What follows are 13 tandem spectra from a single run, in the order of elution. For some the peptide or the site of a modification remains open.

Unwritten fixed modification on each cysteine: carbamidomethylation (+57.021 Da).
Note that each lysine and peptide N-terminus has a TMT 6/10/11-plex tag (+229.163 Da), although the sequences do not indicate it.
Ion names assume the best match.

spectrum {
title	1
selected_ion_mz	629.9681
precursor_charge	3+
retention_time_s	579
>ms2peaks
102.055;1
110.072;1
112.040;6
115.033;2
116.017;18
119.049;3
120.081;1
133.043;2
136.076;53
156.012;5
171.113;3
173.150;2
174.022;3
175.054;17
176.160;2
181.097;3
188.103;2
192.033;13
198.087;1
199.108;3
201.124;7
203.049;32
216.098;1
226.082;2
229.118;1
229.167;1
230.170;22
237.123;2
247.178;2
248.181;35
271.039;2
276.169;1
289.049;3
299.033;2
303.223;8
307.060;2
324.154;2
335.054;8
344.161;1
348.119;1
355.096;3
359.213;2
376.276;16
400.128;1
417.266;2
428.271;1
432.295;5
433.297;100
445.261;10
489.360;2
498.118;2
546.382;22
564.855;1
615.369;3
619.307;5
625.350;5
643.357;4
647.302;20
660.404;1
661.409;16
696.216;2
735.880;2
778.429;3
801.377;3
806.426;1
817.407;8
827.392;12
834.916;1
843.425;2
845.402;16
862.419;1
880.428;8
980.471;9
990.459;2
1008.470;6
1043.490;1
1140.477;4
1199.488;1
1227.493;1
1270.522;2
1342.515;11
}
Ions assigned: 376.28 y1; 433.30 y2; 546.38 y3; 661.41 y4; 1227.49 b8; 136.08 Y immonium; 230.17 cleaved tag
What it could be:
1. GRSSLY[Phospho]SS[Phospho]DIGK [30%]
2. GRSSLY[Phospho]S[Phospho]SDIGK [25%]
3. GRSS[Phospho]LY[Phospho]SSDIGK [15%]
4. GRS[Phospho]SLY[Phospho]SSDIGK [5%]
The fragments leave the site open.

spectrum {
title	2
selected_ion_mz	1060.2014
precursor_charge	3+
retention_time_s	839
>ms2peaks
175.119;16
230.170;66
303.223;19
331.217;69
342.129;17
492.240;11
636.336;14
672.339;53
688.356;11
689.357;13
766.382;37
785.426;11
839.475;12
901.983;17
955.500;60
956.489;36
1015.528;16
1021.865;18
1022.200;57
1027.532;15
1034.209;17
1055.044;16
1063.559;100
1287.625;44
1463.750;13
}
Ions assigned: 175.12 y1; 492.24 y4; 688.36 y6; 1287.63 y11; 901.98 y14++; 1063.56 y17++; 331.22 b1; 672.34 b4; 785.43 b5; 1055.04 y17-NH3++; 955.50 b7-H3PO4; 303.22 a1; 1027.53 parent-H3PO4+++; 342.13 internal-PED; 839.48 internal-PPEGTK; 230.17 cleaved tag
What it could be:
1. TPEDIST[Phospho]PPEGTKPCLQTPVTSER [60%]
2. TPEDIS[Phospho]TPPEGTKPCLQTPVTSER [30%]
The fragments leave the site open.

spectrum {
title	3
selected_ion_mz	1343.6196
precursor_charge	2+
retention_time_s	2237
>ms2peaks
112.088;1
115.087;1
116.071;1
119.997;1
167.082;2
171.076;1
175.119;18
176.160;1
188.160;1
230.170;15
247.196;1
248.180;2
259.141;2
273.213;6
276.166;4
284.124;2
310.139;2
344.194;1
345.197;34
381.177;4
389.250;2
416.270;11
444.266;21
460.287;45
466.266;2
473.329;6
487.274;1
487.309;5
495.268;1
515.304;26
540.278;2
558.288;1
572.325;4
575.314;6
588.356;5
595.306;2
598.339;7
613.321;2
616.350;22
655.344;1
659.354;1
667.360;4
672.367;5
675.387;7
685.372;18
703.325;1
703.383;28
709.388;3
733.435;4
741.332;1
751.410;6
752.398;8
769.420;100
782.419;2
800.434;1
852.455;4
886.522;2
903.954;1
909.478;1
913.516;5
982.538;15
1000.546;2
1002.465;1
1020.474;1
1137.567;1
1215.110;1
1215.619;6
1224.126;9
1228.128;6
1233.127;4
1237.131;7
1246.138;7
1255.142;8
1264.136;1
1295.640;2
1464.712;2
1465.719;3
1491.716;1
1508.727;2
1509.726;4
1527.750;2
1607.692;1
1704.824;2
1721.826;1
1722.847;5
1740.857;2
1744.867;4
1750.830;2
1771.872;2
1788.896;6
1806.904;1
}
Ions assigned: 175.12 y1; 276.17 y2; 389.25 y3; 460.29 y4; 575.31 y5; 672.37 y6; 769.42 y7; 345.20 b1; 444.27 b2; 515.30 b3; 616.35 b4; 703.38 b5; 800.43 b6; 913.52 b7; 259.14 y2-NH3; 558.29 y5-NH3; 655.34 y6-NH3; 751.41 y7-H2O; 752.40 y7-NH3; 852.46 y8-H3PO4; 1508.73 y14-H3PO4; 598.34 b4-H2O; 685.37 b5-H2O; 782.42 b6-H2O; 982.54 b8-H3PO4; 416.27 a2; 487.31 a3; 588.36 a4; 675.39 a5; 284.12 internal-PDA; 310.14 internal-PPD; 381.18 internal-PPDA; 595.31 internal-PPDALT; 112.09 R-NH3 immonium; 230.17 cleaved tag
What it could be:
1. DVATSPIS[Phospho]PTENNTT[Phospho]PPDALTR [75%]
2. DVATSPISPT[Phospho]ENNTT[Phospho]PPDALTR [15%]
3. DVATSPISPTENNT[Phospho]T[Phospho]PPDALTR [10%]
The fragments leave the site open.

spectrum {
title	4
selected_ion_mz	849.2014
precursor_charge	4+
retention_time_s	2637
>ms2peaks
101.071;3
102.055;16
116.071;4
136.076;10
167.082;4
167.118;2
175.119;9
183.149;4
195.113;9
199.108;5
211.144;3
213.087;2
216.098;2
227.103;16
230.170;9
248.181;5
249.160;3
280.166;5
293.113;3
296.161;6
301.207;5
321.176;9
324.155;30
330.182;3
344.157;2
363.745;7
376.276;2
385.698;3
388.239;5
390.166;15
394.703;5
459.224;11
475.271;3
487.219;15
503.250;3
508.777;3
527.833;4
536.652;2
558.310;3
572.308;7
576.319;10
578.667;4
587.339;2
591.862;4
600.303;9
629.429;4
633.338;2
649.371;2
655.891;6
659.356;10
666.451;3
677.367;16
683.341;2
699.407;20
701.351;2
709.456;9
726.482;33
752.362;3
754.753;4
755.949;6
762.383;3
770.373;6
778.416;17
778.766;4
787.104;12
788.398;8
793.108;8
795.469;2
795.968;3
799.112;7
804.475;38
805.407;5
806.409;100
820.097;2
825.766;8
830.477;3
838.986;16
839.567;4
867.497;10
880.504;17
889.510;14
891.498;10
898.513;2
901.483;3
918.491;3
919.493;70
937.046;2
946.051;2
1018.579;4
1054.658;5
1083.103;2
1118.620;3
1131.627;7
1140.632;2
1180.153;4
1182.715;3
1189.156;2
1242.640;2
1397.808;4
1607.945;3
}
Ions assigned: 175.12 y1; 629.43 y3; 726.48 y4; 363.75 y4++; 839.57 y5; 1054.66 y7; 527.83 y7++; 1182.72 y8; 591.86 y8++; 655.89 y9++; 1397.81 y10; 699.41 y10++; 755.95 y11++; 1607.95 y12; 804.48 y12++; 536.65 y12+++; 825.77 y19+++; 301.21 b1; 388.24 b2; 475.27 b3; 576.32 b4; 677.37 b5; 806.41 b6; 919.49 b7; 1242.64 b10; 709.46 y4-NH3; 795.47 y12-H2O++; 795.97 y12-NH3++; 838.99 y13-H3PO4++; 889.51 y14-H3PO4++; 946.05 y15-H3PO4++; 1140.63 y18-H3PO4++; 1189.16 y19-H3PO4++; 558.31 b4-H2O; 659.36 b5-H2O; 788.40 b6-H2O; 901.48 b7-H2O; 649.37 a5; 778.42 a6; 891.50 a7; 167.12 internal-PP-CO; 183.15 internal-LP-CO; 195.11 internal-PP; 199.11 internal-PE-CO; 211.14 internal-LP; 216.10 internal-SQ; 227.10 internal-PE; 293.11 internal-EY; 324.16 internal-PPE; 344.16 internal-SQQ; 390.17 internal-PEY; 487.22 internal-PPEY; 503.25 internal-PEYL; 600.30 internal-PPEYL; 701.35 internal-PPEYLT; 101.07 Q immonium; 102.06 E immonium; 136.08 Y immonium; 230.17 cleaved tag
What it could be:
1. ASSTTELPPEYLTS[Phospho]PLSQQSQLPPKR [98%]

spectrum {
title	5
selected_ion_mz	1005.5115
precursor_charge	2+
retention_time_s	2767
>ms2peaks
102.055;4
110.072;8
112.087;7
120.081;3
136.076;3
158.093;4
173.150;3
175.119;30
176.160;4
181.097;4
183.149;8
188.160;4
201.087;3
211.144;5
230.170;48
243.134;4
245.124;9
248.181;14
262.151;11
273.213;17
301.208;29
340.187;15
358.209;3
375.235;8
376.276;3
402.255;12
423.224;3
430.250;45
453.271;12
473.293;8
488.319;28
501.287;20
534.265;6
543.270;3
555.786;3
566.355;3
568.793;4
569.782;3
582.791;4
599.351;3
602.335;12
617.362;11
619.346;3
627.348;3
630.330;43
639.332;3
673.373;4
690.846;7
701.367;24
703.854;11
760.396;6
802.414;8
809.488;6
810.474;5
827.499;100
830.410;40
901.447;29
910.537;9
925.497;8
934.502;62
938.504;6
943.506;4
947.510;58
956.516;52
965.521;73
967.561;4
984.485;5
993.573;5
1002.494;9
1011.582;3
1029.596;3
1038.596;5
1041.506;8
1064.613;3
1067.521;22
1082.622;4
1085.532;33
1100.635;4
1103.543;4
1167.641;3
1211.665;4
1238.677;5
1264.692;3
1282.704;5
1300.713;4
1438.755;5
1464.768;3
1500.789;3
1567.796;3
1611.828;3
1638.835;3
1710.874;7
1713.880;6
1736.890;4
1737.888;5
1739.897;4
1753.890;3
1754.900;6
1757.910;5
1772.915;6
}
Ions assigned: 175.12 y1; 262.15 y2; 375.24 y3; 488.32 y4; 617.36 y5; 827.50 y7; 690.85 y12++; 301.21 b1; 430.25 b2; 501.29 b3; 630.33 b4; 701.37 b5; 830.41 b6; 901.45 b7; 1002.49 b8; 158.09 y1-NH3; 245.12 y2-NH3; 358.21 y3-NH3; 599.35 y5-H2O; 809.49 y7-H2O; 810.47 y7-NH3; 910.54 y8-H3PO4; 1011.58 y9-H3PO4; 1082.62 y10-H3PO4; 1211.67 y11-H3PO4; 1282.70 y12-H3PO4; 1611.83 y15-H3PO4; 984.49 b8-H2O; 1085.53 b9-H3PO4; 273.21 a1; 402.26 a2; 473.29 a3; 602.34 a4; 673.37 a5; 802.41 a6; 956.52 parent-H3PO4++; 183.15 internal-PI-CO; 201.09 internal-EA; 211.14 internal-PI; 243.13 internal-IE; 340.19 internal-PIE; 453.27 internal-PIEL; 566.36 internal-PIELI; 102.06 E immonium; 112.09 R-NH3 immonium; 230.17 cleaved tag
What it could be:
1. AEAEAEATT[Phospho]PIELISR [99%]

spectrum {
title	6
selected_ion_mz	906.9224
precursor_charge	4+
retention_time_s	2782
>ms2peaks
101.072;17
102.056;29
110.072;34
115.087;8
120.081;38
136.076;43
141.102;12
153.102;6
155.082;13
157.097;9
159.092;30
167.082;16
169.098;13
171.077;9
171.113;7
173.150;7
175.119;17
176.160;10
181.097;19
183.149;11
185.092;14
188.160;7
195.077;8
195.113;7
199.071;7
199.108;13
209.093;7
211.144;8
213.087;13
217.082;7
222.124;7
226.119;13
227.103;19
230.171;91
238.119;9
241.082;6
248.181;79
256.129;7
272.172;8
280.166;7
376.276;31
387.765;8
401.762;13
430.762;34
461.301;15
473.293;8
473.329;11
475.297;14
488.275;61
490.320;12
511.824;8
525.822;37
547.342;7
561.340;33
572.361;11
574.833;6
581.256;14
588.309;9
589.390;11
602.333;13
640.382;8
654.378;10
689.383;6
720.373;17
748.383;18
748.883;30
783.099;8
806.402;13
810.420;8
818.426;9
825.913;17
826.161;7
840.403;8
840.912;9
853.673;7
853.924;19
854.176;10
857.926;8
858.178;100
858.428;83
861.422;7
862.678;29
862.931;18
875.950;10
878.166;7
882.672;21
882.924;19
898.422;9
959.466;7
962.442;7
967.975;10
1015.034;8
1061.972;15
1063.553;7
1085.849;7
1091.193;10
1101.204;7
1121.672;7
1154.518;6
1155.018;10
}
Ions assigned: 376.28 y1; 490.32 y2; 589.39 y3; 430.76 y5++; 488.28 y6++; 602.33 y8++; 748.38 y10++; 401.76 b3++; 475.30 b4++; 525.82 b5++; 1121.67 b6; 561.34 b6++; 654.38 b7++; 473.29 y2-NH3; 572.36 y3-NH3; 840.40 y12-H3PO4++; 962.44 y14-H3PO4++; 857.93 b10-H2O++; 102.06 E immonium; 120.08 F immonium; 136.08 Y immonium; 159.09 W immonium; 230.17 cleaved tag; 748.88 y10++ iso1; 840.91 y12-H3PO4++ iso1
What it could be:
1. KNTFTAWS[Phospho]EEDS[Phospho]DYEIDDRDVNK [98%]

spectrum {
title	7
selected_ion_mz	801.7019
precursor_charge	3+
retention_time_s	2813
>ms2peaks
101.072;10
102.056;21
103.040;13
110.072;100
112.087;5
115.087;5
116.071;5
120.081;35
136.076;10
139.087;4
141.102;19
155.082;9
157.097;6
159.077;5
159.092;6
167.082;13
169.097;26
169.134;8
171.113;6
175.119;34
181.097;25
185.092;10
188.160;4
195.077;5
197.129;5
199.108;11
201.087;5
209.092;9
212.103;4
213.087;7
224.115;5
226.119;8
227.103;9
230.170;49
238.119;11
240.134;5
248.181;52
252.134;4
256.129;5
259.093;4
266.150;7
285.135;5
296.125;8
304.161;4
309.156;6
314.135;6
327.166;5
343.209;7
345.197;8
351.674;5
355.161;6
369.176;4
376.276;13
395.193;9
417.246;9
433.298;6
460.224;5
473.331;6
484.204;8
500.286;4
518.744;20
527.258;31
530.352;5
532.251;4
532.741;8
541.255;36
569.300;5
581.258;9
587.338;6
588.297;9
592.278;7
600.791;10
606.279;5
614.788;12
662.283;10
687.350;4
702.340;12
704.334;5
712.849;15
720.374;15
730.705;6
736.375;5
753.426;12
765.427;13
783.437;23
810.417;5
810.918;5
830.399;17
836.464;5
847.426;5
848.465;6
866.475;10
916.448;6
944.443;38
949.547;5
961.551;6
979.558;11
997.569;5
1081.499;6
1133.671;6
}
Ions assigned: 175.12 y1; 304.16 y2; 417.25 y3; 345.20 b1; 588.30 b3; 702.34 b4; 830.40 b5; 944.44 b6; 1081.50 b7; 541.26 b7++; 614.79 b8++; 500.29 y4-H3PO4; 783.44 y7-H3PO4; 532.25 b7-H2O++; 532.74 b7-NH3++; 606.28 b8-NH3++; 712.85 b10-H3PO4++; 916.45 a6; 101.07 Q immonium; 102.06 E immonium; 110.07 H immonium; 112.09 R-NH3 immonium; 120.08 F immonium; 159.09 W immonium; 230.17 cleaved tag
What it could be:
1. DGWNQNHFIT[Phospho]PVST[Phospho]LER [80%]
2. DGWNQNHFIT[Phospho]PVS[Phospho]TLER [20%]
The fragments leave the site open.

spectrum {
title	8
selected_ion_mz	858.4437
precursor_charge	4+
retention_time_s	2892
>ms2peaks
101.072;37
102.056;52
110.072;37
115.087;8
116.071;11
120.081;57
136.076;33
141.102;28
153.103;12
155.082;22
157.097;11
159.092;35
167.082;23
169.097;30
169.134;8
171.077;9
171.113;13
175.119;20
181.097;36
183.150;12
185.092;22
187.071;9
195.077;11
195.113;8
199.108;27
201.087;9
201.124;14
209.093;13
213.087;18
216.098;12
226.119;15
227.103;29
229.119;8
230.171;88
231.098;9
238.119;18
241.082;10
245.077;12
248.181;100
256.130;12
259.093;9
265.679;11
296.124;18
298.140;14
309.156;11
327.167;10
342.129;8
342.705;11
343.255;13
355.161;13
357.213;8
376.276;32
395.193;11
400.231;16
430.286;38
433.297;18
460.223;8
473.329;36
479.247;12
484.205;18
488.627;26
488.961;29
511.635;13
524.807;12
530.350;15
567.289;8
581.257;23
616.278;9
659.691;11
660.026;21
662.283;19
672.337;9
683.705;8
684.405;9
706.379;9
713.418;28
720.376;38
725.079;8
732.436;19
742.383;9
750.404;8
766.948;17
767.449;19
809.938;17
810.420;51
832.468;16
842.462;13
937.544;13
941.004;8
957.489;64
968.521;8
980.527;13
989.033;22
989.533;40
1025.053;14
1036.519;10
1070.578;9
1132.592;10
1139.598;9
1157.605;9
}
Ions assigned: 175.12 y1; 400.23 y4; 732.44 y11++; 488.63 y11+++; 343.26 b1; 430.29 b2; 713.42 b4; 842.46 b5; 957.49 b6; 1070.58 b7; 1157.61 b8; 750.40 y7-NH3; 766.95 y12-H3PO4++; 989.03 y16-H3PO4++; 1139.60 b8-H2O; 101.07 Q immonium; 102.06 E immonium; 159.09 W immonium; 230.17 cleaved tag; 488.96 y11+++ iso1; 767.45 y12-H3PO4++ iso1; 989.53 y16-H3PO4++ iso1
What it could be:
1. LSPWEDLSQAPTMDS[Phospho]PLEKNPRPAGR [90%]

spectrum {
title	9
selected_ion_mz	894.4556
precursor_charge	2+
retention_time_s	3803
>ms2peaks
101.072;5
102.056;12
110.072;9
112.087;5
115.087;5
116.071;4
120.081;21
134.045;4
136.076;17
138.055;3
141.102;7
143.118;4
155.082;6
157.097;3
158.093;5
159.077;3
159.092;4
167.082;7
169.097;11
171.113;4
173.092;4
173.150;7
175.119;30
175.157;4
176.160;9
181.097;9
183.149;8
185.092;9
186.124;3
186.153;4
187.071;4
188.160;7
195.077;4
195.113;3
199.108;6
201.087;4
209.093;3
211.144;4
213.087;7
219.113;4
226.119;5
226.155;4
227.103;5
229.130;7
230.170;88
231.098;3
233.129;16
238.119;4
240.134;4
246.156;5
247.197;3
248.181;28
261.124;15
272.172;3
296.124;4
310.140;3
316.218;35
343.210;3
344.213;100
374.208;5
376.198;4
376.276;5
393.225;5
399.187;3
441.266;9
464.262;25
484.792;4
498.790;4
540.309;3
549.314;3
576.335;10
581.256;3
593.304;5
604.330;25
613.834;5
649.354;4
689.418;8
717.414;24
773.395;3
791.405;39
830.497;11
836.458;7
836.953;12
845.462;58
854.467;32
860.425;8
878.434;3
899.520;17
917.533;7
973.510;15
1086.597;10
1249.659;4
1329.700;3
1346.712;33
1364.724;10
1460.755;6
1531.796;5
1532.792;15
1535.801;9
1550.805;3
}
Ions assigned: 175.12 y1; 246.16 y2; 393.23 y3; 464.26 y4; 593.30 y5; 791.41 y7; 344.21 b1; 441.27 b2; 604.33 b3; 717.41 b4; 830.50 b5; 158.09 y1-NH3; 229.13 y2-NH3; 376.20 y3-NH3; 773.40 y7-H2O; 860.43 y8-H3PO4; 973.51 y9-H3PO4; 1086.60 y10-H3PO4; 1249.66 y11-H3PO4; 1346.71 y12-H3PO4; 899.52 b6-H3PO4; 316.22 a1; 576.34 a3; 689.42 a4; 845.46 parent-H3PO4++; 171.11 internal-PT-CO; 173.09 internal-EA-CO; 181.10 internal-PT-H2O; 199.11 internal-PT; 201.09 internal-EA; 213.09 internal-TE-H2O; 219.11 internal-AF; 231.10 internal-TE; 233.13 internal-PY-CO; 261.12 internal-PY; 374.21 internal-PYL; 399.19 internal-PTEA; 102.06 E immonium; 112.09 R-NH3 immonium; 120.08 F immonium; 136.08 Y immonium; 230.17 cleaved tag
What it could be:
1. NPYLLS[Phospho]PTEAFAR [99%]

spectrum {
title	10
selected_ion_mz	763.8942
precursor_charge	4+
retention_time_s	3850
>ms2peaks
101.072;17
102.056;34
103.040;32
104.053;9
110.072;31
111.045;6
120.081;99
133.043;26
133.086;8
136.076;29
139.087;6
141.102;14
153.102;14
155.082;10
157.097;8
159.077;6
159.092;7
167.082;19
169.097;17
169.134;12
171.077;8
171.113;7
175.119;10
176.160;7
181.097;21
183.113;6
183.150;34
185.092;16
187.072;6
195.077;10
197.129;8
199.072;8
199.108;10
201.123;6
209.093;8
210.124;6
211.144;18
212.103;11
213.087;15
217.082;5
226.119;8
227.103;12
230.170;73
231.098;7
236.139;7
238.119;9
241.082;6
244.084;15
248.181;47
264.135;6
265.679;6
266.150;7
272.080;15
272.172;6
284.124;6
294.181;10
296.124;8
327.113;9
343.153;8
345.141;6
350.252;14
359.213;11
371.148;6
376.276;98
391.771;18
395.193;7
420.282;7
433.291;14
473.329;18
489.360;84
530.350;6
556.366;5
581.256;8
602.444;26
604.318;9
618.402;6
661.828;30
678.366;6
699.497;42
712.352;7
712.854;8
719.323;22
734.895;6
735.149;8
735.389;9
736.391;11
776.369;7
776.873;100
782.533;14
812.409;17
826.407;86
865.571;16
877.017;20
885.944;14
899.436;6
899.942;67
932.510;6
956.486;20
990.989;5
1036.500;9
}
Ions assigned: 376.28 y1; 489.36 y2; 602.44 y3; 699.50 y4; 350.25 y4++; 359.21 b1; 719.32 b4; 604.32 b6++; 661.83 b7++; 712.35 b8++; 776.87 b9++; 826.41 b10++; 899.94 b11++; 956.49 b12++; 1036.50 b13++; 782.53 y5-H3PO4; 391.77 y5-H3PO4++; 183.15 internal-PL-CO; 199.07 internal-DT-H2O; 211.14 internal-PL; 213.09 internal-TE-H2O; 217.08 internal-DT; 231.10 internal-TE; 102.06 E immonium; 104.05 M immonium; 120.08 F immonium; 133.04 C(cam) immonium; 230.17 cleaved tag; 712.85 b8++ iso1
What it could be:
1. EMNDMKDTEVFICTT[Phospho]PLLK [98%]

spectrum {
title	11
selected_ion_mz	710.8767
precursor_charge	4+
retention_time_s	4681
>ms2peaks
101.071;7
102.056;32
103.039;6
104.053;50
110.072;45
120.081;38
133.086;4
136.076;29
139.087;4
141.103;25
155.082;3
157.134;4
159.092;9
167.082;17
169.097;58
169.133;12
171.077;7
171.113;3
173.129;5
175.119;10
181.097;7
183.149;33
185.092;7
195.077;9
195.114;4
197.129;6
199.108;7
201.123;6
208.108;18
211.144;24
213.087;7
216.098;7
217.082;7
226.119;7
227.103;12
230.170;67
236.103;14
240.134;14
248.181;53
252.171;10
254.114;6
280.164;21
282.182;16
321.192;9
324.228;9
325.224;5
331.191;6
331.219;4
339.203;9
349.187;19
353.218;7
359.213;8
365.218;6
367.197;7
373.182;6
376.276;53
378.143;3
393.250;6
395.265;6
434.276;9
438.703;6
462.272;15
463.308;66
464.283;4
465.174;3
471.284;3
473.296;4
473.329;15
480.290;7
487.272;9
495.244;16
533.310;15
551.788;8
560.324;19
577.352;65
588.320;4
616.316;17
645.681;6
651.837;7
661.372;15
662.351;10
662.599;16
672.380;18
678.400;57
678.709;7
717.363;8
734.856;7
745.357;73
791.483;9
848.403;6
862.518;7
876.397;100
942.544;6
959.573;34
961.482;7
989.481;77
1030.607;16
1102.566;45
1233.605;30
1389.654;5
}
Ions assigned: 376.28 y1; 463.31 y2; 577.35 y3; 678.40 y4; 791.48 y5; 862.52 y6; 959.57 y7; 480.29 y7++; 1030.61 y8; 359.21 b1; 487.27 b2; 616.32 b3; 745.36 b4; 876.40 b5; 989.48 b6; 1102.57 b7; 1233.61 b8; 560.32 y3-NH3; 661.37 y4-NH3; 331.19 y4-NH3++; 942.54 y7-NH3; 471.28 y7-H2O++; 1389.65 b10-H3PO4; 331.22 a1; 588.32 a3; 717.36 a4; 848.40 a5; 961.48 a6; 141.10 internal-AP-CO; 169.10 internal-AP; 183.15 internal-PL-CO; 211.14 internal-PL; 216.10 internal-TN; 240.13 internal-APA; 282.18 internal-IAP; 324.23 internal-PLI; 353.22 internal-IAPA; 378.14 internal-S[Phospho]PL; 395.27 internal-PLIA; 465.17 internal-SS[Phospho]PL; 101.07 Q immonium; 102.06 E immonium; 104.05 M immonium; 230.17 cleaved tag
What it could be:
1. EQEEMLLMSS[Phospho]PLIAPAITNSK [85%]
2. EQEEMLLMS[Phospho]SPLIAPAITNSK [15%]
The fragments leave the site open.

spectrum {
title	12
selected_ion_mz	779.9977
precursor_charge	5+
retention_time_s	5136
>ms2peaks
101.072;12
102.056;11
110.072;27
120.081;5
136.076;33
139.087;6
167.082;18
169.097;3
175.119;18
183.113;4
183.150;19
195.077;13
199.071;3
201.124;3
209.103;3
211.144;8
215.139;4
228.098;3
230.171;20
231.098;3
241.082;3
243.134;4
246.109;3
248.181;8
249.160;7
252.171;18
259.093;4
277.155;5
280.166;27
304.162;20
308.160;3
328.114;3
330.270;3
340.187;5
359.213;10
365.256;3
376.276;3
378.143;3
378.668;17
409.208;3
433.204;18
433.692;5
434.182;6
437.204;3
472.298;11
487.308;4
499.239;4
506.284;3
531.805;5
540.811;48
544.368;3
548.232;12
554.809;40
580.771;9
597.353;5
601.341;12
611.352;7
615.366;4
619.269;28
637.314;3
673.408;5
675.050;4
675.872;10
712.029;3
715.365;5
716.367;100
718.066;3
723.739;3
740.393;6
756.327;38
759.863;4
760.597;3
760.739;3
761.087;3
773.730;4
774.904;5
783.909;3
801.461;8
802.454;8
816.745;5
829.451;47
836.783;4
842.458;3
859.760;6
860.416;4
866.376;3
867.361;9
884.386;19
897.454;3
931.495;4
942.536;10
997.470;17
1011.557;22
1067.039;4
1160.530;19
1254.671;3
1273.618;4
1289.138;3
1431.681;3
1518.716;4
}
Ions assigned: 175.12 y1; 304.16 y2; 433.20 y3; 548.23 y4; 619.27 y5; 756.33 y6; 378.67 y6++; 884.39 y7; 997.47 y8; 499.24 y8++; 1160.53 y9; 580.77 y9++; 1273.62 y10; 637.31 y10++; 1431.68 y12; 1518.72 y13; 759.86 y13++; 1067.04 y16++; 773.73 y18+++; 816.75 y19+++; 1289.14 y20++; 859.76 y20+++; 897.45 y21+++; 359.21 b1; 472.30 b2; 601.34 b3; 716.37 b4; 829.45 b5; 942.54 b6; 866.38 y7-H2O; 867.36 y7-NH3; 433.69 y7-H2O++; 434.18 y7-NH3++; 1011.56 b7-H3PO4; 801.46 a5; 183.15 internal-PL-CO; 209.10 internal-HA; 211.14 internal-PL; 215.14 internal-TI; 228.10 internal-SGT-H2O; 231.10 internal-EE-CO; 241.08 internal-EE-H2O; 243.13 internal-LE; 246.11 internal-SGT; 249.16 internal-IY-CO; 259.09 internal-EE; 277.16 internal-IY; 340.19 internal-PLE; 378.14 internal-LS[Phospho]P; 487.31 internal-KE; 544.37 internal-SVK; 597.35 internal-KEQ-H2O; 615.37 internal-KEQ; 673.41 internal-ESVK; 101.07 Q immonium; 102.06 E immonium; 110.07 H immonium; 136.08 Y immonium; 230.17 cleaved tag
What it could be:
1. ELEDLLS[Phospho]PLEESVKEQSGTIYLQHADEER [99%]

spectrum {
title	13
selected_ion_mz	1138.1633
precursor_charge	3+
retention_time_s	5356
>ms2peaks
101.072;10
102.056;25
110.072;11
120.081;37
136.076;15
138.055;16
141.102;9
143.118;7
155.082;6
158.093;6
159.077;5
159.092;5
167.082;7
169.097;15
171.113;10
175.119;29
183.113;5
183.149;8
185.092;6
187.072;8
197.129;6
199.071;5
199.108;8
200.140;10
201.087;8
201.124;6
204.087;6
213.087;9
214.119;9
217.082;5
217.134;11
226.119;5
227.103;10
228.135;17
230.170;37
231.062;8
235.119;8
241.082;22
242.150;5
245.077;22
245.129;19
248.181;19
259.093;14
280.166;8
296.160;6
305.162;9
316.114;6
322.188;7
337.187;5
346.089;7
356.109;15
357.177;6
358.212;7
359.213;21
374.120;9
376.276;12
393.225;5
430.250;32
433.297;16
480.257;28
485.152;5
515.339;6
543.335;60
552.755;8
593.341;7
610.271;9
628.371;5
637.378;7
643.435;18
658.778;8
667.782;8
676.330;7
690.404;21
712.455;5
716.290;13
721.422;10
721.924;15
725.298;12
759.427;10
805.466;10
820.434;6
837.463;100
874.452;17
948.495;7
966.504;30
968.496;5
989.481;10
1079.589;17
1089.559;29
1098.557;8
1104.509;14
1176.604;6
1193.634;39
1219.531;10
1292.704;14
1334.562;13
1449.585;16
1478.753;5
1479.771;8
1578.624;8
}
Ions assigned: 175.12 y1; 322.19 y2; 393.23 y3; 480.26 y4; 593.34 y5; 837.46 y7; 966.50 y8; 1079.59 y9; 1193.63 y10; 1292.70 y11; 1478.75 y13; 359.21 b1; 430.25 b2; 543.34 b3; 690.40 b4; 158.09 y1-NH3; 305.16 y2-NH3; 820.43 y7-NH3; 948.50 y8-H2O; 1176.60 y10-NH3; 759.43 b5-H3PO4; 874.45 b6-H3PO4; 989.48 b7-H3PO4; 1104.51 b8-H3PO4; 1219.53 b9-H3PO4; 1334.56 b10-H3PO4; 1449.59 b11-H3PO4; 1578.62 b12-H3PO4; 515.34 a3; 143.12 internal-AV-CO; 159.08 internal-SA; 171.11 internal-AV; 183.11 internal-IS-H2O; 187.07 internal-DA; 199.11 internal-EP-CO; 200.14 internal-NL-CO; 201.12 internal-IS; 214.12 internal-VN; 217.08 internal-DE-CO; 217.13 internal-PF-CO; 227.10 internal-EP; 228.14 internal-NL; 231.06 internal-DD; 241.08 internal-EE-H2O; 245.08 internal-DE; 245.13 internal-PF; 259.09 internal-EE; 316.11 internal-EDA; 346.09 internal-DDD; 356.11 internal-DEE-H2O; 357.18 internal-NLE; 358.21 internal-PFI; 374.12 internal-DEE; 102.06 E immonium; 120.08 F immonium; 230.17 cleaved tag
What it could be:
1. EALFS[Phospho]DDDDDDEEEDAVNLEPFISAFR [99%]

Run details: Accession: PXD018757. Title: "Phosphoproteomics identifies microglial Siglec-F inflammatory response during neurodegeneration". Derived from Mus musculus. Recorded for this sample: method: TMT labelled, phosphopeptide enrichment, LC-MS/MS. Proteolysis: trypsin. MS/MS fragmentation: HCD.